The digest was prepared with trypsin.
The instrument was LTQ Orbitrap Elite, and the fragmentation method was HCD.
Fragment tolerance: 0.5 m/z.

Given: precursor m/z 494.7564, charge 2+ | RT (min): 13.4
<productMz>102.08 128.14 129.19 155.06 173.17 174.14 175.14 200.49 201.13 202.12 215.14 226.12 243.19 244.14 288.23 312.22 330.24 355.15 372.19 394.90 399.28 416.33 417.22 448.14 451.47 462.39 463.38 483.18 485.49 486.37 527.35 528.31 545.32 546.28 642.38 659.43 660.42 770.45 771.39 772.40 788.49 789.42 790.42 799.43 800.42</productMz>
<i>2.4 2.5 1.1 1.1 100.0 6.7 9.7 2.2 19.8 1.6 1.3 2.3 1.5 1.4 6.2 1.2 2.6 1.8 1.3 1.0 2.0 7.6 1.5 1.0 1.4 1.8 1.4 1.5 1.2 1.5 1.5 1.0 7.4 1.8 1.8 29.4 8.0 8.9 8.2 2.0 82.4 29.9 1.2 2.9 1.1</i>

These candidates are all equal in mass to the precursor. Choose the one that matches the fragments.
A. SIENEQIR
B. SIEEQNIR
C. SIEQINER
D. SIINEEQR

SIENEQIR, choice A.

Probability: 99%
Fragment annotation: [(175.14, "y1"), (288.23, "y2"), (416.33, "y3"), (659.43, "y5"), (788.49, "y6"), (201.13, "b2"), (330.24, "b3"), (770.45, "y6-H2O"), (173.17, "a2"), (417.22, "y3 isotope"), (660.42, "y5 isotope"), (789.42, "y6 isotope")]